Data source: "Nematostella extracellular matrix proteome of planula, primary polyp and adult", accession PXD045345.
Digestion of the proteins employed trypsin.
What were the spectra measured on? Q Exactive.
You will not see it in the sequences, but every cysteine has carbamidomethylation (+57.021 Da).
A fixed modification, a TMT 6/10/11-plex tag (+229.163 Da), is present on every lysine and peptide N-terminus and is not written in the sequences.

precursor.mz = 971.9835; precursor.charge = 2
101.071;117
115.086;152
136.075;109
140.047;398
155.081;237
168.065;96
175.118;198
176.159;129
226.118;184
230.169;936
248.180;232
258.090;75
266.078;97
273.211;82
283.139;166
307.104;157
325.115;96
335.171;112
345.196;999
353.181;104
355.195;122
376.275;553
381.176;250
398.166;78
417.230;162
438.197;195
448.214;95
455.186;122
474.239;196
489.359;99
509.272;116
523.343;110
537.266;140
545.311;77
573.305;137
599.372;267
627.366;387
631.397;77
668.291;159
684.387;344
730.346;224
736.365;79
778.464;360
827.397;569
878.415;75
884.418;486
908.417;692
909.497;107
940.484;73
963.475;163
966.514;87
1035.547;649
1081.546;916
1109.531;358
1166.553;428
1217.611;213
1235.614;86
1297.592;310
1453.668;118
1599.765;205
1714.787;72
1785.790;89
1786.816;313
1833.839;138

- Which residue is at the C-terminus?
  Lysine, K.

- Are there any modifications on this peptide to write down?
  Yes, it has deamidation on N1.

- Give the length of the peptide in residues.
  Its length is 13 residues.

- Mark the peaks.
  y1 +K = 376.275; y2 +F = 523.343; y5 +PGT = 778.464; y7 +PC = 1035.547; b1 +N(+0.98) = 345.196; b2 +E = 474.239; b3 +V = 573.305; b4 +Y = 736.365; b6 +GD = 908.417; y7-H2O++ = 509.272; a3 = 545.311; p-NH3++ = 963.475; immonium Y = 136.075; intact tag = 230.169

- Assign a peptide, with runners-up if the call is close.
  N(+0.98)EVYGDPCPGTFK
Probability: 99%

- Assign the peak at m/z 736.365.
  The signal at m/z 736.365 is annotated b4: the first 4 residues (NEVY), charge 1+.

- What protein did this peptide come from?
  SUEL-type lectin domain-containing protein (NEMVEDRAFT_v1g124735, A7SND7), residues 69 to 81 (other genes whose proteins hold it: 1).

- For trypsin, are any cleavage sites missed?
  Zero missed sites.

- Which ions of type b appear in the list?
  b1, b2, b3, b4 and b6.